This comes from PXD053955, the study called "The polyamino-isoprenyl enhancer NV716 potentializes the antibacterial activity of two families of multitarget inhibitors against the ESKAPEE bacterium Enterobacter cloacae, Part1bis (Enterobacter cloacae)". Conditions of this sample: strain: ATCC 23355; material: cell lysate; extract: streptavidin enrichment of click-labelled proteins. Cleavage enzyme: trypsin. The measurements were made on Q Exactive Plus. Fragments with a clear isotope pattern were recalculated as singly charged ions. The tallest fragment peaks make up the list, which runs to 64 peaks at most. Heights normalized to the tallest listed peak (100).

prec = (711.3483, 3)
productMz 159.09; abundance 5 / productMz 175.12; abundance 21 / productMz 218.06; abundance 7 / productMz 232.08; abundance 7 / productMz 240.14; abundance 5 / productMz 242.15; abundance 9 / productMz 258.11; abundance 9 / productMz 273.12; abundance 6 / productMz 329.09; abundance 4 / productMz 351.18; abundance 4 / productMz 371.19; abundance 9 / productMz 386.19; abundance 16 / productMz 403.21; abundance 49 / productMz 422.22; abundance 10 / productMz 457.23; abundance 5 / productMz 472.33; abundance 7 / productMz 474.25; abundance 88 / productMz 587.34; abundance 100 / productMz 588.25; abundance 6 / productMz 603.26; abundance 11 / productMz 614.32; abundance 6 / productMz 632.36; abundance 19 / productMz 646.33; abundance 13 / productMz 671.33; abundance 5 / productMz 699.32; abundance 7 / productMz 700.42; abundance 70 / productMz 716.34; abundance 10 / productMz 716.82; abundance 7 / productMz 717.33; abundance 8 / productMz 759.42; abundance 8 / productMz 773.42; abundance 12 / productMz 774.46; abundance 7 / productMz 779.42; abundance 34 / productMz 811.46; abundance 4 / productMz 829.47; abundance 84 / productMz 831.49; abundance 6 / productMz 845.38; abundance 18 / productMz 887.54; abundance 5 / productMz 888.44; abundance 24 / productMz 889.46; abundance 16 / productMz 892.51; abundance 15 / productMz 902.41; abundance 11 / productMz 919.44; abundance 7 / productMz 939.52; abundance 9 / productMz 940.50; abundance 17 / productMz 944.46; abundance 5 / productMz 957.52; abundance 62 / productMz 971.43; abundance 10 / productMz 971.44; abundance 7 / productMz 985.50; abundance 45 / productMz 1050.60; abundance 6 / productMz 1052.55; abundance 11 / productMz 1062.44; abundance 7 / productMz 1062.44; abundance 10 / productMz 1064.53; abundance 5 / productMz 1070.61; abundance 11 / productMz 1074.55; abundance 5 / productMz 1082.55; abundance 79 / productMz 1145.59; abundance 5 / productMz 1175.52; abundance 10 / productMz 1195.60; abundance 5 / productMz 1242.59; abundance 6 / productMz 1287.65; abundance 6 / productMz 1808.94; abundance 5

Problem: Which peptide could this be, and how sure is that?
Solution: AC[Carbamidomethyl]KNELEGC[Carbamidomethyl]LQELIAPMR
ID confidence: high
Runners-up: none

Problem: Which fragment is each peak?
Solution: 175.12 [y(1)], 218.06 [internal GC[Carbamidomethyl]], 232.08 [b(2)], 242.15 [internal LQ], 258.11 [internal QE], 371.19 [internal LQE], 386.19 [y(3)-17], 403.21 [y(3)], 457.23 [y(4)-17], 474.25 [y(4)], 587.34 [y(5)], 603.26 [b(5)], 699.32 [b(6)-17], 700.42 [y(6)], 716.34 [b(6)], 716.82 [b(12)^2], 811.46 [y(7)-18], 829.47 [y(7)], 845.38 [b(7)], 902.41 [b(8)], 939.52 [y(8)-18], 940.50 [y(8)-17], 957.52 [y(8)], 1062.44 [b(9)], 1070.61 [y(9)], 1175.52 [b(10)], 1287.65 [y(11)]

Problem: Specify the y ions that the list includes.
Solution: y1, y3, y4, y5, y6, y7, y8, y9 and y11.